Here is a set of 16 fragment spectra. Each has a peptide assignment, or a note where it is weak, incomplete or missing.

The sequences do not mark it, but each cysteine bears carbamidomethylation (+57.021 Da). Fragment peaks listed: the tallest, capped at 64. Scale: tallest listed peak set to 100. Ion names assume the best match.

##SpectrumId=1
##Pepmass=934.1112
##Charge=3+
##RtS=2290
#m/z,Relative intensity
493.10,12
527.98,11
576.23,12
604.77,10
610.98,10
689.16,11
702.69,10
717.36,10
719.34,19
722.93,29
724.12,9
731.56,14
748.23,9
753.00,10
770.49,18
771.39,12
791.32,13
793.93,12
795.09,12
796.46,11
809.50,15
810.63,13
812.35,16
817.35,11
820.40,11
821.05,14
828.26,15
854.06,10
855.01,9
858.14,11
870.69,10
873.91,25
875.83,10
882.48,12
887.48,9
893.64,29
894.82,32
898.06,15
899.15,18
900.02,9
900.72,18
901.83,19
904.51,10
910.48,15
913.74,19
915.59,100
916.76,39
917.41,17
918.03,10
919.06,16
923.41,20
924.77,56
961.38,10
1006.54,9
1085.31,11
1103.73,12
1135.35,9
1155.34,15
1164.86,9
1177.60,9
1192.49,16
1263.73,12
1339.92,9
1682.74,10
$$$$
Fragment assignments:
- 576.23: y6
- 791.32: y8 +SQ
- 904.51: y9 +L
- 702.69: y14(2+)
- 812.35: y16(2+) +GY
- 828.26: b9
- 1177.60: b12 +EGY
- 1192.49: b24(2+)
- 887.48: y9-NH3
Best hit: AAAM[Oxidation]LPTVGEGYGYGPESELSQASAATR
Assignment confidence: 90%
Formula: C119H186N32O44S | Backbone bonds with an ion: 7 of 27

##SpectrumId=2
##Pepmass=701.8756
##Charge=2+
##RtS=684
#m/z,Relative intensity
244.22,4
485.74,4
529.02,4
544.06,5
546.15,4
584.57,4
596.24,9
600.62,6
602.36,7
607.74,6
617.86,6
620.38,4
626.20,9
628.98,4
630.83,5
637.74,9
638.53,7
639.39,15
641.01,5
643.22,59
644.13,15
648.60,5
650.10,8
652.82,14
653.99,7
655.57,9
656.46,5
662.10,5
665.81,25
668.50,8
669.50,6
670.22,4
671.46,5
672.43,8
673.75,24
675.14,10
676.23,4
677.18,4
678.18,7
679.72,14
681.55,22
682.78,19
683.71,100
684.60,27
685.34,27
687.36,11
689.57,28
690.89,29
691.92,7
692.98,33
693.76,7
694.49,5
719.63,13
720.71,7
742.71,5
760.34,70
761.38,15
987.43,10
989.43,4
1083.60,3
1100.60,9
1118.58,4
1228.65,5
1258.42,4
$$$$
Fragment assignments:
- 602.36: y5
- 760.34: y7 +SA
- 989.43: y9 +ND
- 1118.58: y10 +E
- 637.74: y11(2+) +R
- 643.22: b5
- 987.43: b9
- 1100.60: b10 +I
- 1228.65: b11 +Q
- 626.20: b5-NH3
- 1083.60: b10-NH3
- 692.98: prec-H2O(2+)
- 644.13: b5+i
- 761.38: y7+i
Best hit: KRENDSASVIQR
Assignment confidence: 99%
Formula: C56H99N21O21 | Backbone bonds with an ion: 8 of 11

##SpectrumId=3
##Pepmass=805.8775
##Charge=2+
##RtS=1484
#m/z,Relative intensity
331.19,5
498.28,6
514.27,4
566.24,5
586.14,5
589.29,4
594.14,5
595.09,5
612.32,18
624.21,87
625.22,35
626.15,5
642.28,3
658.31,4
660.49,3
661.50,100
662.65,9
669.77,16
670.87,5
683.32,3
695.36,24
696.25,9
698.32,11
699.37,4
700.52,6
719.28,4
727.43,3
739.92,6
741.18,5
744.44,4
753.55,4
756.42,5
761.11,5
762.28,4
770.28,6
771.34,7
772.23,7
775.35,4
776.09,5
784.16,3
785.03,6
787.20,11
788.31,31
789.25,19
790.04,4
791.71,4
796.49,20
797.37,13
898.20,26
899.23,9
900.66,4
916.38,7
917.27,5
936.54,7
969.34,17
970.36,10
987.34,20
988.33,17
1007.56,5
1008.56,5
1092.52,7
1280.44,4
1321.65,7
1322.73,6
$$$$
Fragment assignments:
- 624.21: y6
- 695.36: y7 +A
- 936.54: y9 +QL
- 1007.56: y10 +A
- 661.50: y13(2+) +PGC
- 916.38: b8
- 987.34: b9 +A
- 586.14: b5-H2O
- 898.20: b8-H2O
- 969.34: b9-H2O
- 625.22: y6+i
- 696.25: y7+i
- 899.23: b8-H2O+i
- 917.27: b8+i
Best hit: ECPGCAQLAPGPTPR
Assignment confidence: 98%
Formula: C66H107N21O22S2 | Backbone bonds with an ion: 5 of 14

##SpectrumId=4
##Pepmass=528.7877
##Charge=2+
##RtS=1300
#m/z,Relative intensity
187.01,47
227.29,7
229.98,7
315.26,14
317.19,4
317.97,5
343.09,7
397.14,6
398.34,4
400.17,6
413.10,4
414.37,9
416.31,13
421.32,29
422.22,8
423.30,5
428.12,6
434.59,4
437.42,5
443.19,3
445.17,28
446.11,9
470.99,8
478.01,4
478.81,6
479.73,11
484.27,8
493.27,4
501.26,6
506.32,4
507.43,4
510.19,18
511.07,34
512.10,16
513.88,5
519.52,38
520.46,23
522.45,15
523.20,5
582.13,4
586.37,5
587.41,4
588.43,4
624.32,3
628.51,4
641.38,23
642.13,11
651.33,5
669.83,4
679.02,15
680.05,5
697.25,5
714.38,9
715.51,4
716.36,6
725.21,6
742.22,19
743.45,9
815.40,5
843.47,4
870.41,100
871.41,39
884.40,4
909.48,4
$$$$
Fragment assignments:
- 742.22: y7
- 870.41: y8 +Q
- 187.01: b2 +EG
- 315.26: b3 +Q
- 909.48: y9-H2O
- 416.31: y4 or b4
- 641.38: y6 or b6
- 519.52: prec-H2O(2+)
- 871.41: y8+i
Best hit: EGQTPKAGLR
Assignment confidence: 60%

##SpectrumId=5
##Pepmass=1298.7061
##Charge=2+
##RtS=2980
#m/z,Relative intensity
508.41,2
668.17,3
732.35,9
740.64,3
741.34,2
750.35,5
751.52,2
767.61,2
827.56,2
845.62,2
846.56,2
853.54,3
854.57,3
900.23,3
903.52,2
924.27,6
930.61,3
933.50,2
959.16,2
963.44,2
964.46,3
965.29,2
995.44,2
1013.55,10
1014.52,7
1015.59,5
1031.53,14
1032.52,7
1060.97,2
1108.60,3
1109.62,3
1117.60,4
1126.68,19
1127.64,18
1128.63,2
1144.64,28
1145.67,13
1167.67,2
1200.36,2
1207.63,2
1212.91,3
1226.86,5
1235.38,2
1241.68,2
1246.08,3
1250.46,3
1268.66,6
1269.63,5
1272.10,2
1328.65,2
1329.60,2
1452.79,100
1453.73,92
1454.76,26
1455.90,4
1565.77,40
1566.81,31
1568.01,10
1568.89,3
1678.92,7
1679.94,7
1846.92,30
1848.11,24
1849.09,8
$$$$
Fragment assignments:
- 1268.66: y12
- 1452.79: y14 +PS
- 1565.77: y15 +L
- 1678.92: y16 +L
- 1846.92: y18 +PA
- 750.35: b7
- 1031.53: b10 +PAL
- 1144.64: b11 +L
- 1241.68: b12 +P
- 1328.65: b13 +S
- 732.35: b7-H2O
- 1013.55: b10-H2O
- 1126.68: b11-H2O
- 751.52: b7+i
- 1032.52: b10+i
- 1145.67: b11+i
- 1269.63: y12+i
- 1453.73: y14+i
- 1566.81: y15+i
- 1679.94: y16+i
- 1848.11: y18+i
Best hit: VYTISGEPALLPSPEAEAIELAVVK
Assignment confidence: 90%
Formula: C119H194N26O38 | Backbone bonds with an ion: 6 of 24

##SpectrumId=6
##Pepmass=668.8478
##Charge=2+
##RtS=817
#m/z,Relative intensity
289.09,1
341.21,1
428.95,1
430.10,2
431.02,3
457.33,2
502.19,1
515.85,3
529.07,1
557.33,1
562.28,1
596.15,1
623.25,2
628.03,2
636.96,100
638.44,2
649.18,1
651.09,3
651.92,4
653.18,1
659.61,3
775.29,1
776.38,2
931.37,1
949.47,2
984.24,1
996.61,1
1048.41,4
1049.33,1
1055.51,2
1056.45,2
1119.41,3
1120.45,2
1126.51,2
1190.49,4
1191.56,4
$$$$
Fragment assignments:
- 628.03: b6
- 1048.41: b10
- 1119.41: b11 +A
- 1190.49: b12 +A
- 659.61: prec-H2O(2+)
- 1049.33: b10+i
- 1120.45: b11+i
Best hit: ALRSEAM[Oxidation]SSVAAK
Assignment confidence: 90%
Formula: C54H97N17O20S | Backbone bonds with an ion: 4 of 12

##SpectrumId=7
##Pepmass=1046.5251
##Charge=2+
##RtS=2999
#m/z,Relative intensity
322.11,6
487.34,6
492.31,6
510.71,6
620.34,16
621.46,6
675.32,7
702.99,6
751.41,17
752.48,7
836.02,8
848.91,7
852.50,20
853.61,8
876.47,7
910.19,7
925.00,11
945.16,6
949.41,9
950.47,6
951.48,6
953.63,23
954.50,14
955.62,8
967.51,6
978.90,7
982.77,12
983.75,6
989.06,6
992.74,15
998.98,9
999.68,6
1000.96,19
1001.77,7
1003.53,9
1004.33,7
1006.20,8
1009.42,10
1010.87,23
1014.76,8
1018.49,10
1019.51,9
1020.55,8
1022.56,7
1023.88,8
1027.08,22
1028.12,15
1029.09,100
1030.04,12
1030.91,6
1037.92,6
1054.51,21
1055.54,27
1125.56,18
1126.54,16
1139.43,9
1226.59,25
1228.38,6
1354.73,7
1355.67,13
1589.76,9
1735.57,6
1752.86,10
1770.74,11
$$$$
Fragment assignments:
- 322.11: y2 +FR
- 492.31: y4 +AV
- 620.34: y5 +Q
- 751.41: y6 +M
- 852.50: y7 +T
- 953.63: y8 +T
- 1054.51: y9 +T
- 1125.56: y10 +A
- 1226.59: y11 +T
- 1354.73: y12 +Q
- 925.00: y16(2+)
- 967.51: b8
- 1139.43: b10 +AT
- 1770.74: b16
- 487.34: b4-NH3
- 949.41: b8-H2O
- 1752.86: b16-H2O
- 621.46: y5+i
- 752.48: y6+i
- 853.61: y7+i
- 954.50: y8+i
- 1126.54: y10+i
Best hit: ENLFSFQTATTTMQAVFR
Assignment confidence: 90%
Formula: C93H142N24O29S | Backbone bonds with an ion: 11 of 17

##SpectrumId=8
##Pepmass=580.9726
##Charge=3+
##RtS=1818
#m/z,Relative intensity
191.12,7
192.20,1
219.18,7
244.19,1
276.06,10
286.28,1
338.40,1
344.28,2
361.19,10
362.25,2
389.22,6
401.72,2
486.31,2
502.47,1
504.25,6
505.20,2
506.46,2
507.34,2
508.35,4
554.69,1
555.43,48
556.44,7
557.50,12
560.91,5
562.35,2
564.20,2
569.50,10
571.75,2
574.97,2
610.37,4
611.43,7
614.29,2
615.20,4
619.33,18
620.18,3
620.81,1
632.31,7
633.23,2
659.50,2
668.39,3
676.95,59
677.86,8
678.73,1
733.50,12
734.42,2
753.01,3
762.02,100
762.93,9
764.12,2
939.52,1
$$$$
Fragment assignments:
- 555.43: y10(2+)
- 619.33: y11(2+) +Q
- 676.95: y12(2+) +D
- 733.50: y13(2+) +L
- 762.02: y14(2+) +G
- 557.50: y15(3+) +F
- 219.18: b2 +AF
- 276.06: b3 +G
- 389.22: b4 +L
- 504.25: b5 +D
- 632.31: b6 +Q
- 939.52: b9 +PPL
- 610.37: y11-H2O(2+)
- 753.01: y14-H2O(2+)
- 486.31: b5-H2O
- 614.29: b6-H2O
- 615.20: b6-NH3
- 191.12: a2
- 361.19: a4
- 505.20: b5+i
- 633.23: b6+i
Best hit: AFGLDQPPLPETSGRR
Assignment confidence: 90%
Formula: C76H121N23O24 | Backbone bonds with an ion: 7 of 15

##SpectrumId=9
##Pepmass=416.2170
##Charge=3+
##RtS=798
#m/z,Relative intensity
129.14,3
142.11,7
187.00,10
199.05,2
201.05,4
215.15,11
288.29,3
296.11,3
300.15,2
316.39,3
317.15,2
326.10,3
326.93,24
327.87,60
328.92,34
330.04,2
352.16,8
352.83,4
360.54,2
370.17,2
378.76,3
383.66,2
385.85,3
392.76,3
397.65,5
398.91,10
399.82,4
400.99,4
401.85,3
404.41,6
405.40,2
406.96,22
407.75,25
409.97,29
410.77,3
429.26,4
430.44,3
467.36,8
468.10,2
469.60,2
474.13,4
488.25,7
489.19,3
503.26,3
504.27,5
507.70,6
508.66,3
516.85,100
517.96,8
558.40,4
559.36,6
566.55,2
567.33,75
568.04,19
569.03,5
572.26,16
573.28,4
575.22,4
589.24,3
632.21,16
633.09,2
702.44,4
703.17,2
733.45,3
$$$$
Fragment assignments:
- 488.25: y4
- 632.21: y6 +GS
- 409.97: y8(2+) +DA
- 201.05: b2 +AE
- 429.26: b4 +LD
- 215.15: b4(2+)
- 327.87: b7-H2O(2+)
- 633.09: y6+i
Best hit: AELDDAGSSLLR
Assignment confidence: 90%
Formula: C51H87N15O21 | Backbone bonds with an ion: 4 of 11

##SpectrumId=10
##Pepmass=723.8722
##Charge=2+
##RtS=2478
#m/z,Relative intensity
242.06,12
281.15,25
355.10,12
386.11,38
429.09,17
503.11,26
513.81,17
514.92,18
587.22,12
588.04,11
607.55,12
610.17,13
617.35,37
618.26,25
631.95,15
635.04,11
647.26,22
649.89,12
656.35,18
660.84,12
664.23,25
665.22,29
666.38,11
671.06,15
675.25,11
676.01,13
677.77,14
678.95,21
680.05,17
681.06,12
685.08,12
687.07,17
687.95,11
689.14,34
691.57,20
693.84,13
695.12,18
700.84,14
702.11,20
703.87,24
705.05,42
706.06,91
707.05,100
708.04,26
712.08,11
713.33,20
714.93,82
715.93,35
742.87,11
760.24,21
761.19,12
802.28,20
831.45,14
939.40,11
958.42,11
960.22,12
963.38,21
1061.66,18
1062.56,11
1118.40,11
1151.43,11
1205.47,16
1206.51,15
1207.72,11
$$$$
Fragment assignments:
- 386.11: y4
- 963.38: y8
- 1205.47: y10 +LE
- 242.06: b2 +LQ
- 355.10: b3 +L
- 647.26: b5 +EY
- 1118.40: b9
- 714.93: prec-H2O(2+)
- 1206.51: y10+i
Best hit: LQLEYDWLGPGR
Assignment confidence: 90%
Formula: C67H99N17O19 | Backbone bonds with an ion: 6 of 11

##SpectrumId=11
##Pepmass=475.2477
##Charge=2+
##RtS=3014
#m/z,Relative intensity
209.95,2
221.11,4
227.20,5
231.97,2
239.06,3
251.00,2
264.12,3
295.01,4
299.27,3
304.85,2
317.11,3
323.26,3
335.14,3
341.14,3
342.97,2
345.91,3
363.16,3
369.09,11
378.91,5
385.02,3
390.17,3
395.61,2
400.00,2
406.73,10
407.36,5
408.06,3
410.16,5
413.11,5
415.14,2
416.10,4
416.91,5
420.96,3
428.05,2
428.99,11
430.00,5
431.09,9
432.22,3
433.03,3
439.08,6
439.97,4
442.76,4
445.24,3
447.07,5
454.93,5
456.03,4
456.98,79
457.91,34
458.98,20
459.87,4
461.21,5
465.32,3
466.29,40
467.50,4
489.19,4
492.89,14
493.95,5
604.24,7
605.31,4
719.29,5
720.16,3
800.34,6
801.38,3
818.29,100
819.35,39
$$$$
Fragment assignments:
- 227.20: b2 +LL
- 489.19: b4 +DF
- 604.24: b5 +D
- 719.29: b6 +D
- 818.29: b7 +V
- 800.34: b7-H2O
- 466.29: prec-H2O(2+)
- 801.38: b7-H2O+i
- 819.35: b7+i
Best hit: LLDFDDVL
Assignment confidence: 95%
Formula: C44H68N8O15 | Backbone bonds with an ion: 5 of 7

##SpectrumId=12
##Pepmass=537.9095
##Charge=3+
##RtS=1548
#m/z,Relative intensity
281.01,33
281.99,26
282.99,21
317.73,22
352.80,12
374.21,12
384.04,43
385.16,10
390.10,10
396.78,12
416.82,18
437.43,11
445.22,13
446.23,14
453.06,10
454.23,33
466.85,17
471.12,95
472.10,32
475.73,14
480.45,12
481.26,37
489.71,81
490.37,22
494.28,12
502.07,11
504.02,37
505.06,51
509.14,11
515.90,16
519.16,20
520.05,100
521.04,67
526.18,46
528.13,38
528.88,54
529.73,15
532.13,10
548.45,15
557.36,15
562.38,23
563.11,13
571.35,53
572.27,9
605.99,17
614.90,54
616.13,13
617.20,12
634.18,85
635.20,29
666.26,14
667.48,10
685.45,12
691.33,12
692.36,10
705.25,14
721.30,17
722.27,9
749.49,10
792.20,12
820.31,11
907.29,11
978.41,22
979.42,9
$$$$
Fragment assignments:
- 820.31: y7
- 446.23: y8(2+) +A
- 749.49: y13(2+)
- 721.30: b7
- 792.20: b8 +A
- 396.78: b8(2+)
- 317.73: b6(2+) or y6(2+)
- 489.71: y9(2+) or b9(2+)
- 634.18: y6 or b6
- 978.41: y9 or b9
- 532.13: prec-H2O(3+)
- 722.27: b7+i
Best hit: GGPEHRSAWGEADSR
Assignment confidence: 65%

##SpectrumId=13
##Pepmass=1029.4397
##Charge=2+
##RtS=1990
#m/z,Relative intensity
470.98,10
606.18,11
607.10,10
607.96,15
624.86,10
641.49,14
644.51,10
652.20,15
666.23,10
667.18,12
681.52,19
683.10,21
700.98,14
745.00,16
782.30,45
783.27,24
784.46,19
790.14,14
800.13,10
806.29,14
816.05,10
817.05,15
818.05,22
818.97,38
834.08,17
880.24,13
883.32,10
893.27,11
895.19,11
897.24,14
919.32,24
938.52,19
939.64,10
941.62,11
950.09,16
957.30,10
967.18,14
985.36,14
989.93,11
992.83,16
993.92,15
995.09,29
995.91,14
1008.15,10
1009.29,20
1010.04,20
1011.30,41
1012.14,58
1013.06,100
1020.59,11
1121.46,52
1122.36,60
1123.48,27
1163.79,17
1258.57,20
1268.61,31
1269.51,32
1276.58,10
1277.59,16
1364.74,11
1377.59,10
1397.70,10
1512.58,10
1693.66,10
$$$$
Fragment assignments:
- 681.52: y5
- 782.30: y6 +T
- 895.19: y7 +I
- 1121.46: y9 +PE
- 1268.61: y10 +F
- 1397.70: y11 +E
- 1512.58: y12 +D
- 790.14: b7
- 1276.58: b11
- 1377.59: b12 +T
- 919.32: b8-H2O
- 1258.57: b11-H2O
- 1020.59: prec-H2O(2+)
- 783.27: y6+i
Best hit: LTDSEDEFPEITEEM[Oxidation]EK
Assignment confidence: 90%
Formula: C86H132N18O38S | Backbone bonds with an ion: 7 of 16

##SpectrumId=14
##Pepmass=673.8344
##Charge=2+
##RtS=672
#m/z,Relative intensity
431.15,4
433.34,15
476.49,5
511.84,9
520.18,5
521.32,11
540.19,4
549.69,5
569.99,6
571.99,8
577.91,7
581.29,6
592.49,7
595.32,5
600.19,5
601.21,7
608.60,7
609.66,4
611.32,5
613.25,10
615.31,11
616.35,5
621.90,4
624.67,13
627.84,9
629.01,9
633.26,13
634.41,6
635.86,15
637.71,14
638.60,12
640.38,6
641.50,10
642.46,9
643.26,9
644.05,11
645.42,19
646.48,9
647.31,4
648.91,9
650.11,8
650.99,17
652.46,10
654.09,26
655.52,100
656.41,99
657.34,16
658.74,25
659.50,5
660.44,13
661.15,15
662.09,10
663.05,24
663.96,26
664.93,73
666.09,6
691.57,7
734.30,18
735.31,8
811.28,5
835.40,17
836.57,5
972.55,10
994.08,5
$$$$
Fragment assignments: no ion series assigned
Best hit: not identified

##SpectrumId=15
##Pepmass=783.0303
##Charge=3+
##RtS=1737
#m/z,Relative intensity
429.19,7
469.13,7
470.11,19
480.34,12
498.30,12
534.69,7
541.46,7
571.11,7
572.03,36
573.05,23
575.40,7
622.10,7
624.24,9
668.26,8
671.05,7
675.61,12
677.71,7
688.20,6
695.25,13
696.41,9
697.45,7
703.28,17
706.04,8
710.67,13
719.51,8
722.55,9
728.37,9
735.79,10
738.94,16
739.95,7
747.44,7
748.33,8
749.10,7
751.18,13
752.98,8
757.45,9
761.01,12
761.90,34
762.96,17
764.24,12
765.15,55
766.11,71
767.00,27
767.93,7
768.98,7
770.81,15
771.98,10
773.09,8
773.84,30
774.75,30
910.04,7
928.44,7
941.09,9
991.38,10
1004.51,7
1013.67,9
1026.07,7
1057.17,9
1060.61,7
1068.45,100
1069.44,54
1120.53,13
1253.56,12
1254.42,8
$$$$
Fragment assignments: no ion series assigned
Best hit: unassigned

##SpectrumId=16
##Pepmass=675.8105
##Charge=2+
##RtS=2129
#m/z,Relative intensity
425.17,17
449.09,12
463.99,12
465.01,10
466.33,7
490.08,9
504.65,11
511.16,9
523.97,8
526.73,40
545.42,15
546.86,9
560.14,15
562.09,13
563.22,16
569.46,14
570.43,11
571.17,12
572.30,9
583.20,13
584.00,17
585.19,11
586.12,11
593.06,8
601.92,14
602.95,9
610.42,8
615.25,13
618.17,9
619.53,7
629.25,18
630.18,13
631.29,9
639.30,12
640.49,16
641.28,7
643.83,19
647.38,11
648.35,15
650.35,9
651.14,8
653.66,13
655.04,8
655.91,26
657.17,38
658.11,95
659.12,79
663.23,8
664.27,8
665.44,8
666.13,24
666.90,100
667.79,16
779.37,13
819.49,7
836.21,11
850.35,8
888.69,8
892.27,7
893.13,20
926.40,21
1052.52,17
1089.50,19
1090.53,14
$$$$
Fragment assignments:
- 666.13: y5
- 779.37: y6 +L
- 926.40: y7 +F
- 1089.50: y8 +Y
- 545.42: y8(2+)
- 425.17: b3 +NFY
- 666.90: prec-H2O(2+)
- 1090.53: y8+i
Best hit: NFYFLEM[Oxidation]NTR
Assignment confidence: 40%

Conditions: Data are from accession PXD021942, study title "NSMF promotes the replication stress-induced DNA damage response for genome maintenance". The sample analysed here came from Homo sapiens. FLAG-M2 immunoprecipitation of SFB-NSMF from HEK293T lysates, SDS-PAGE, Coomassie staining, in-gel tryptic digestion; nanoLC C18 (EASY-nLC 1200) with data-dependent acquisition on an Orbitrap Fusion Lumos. Experimental condition: strain: HEK293T; material: cell lysate; extract: FLAG-M2 immunoprecipitation, in-gel digest. Proteins were cut into peptides with trypsin. Measured on Orbitrap Fusion Lumos (CID). Fragment tolerance: 0.5 m/z.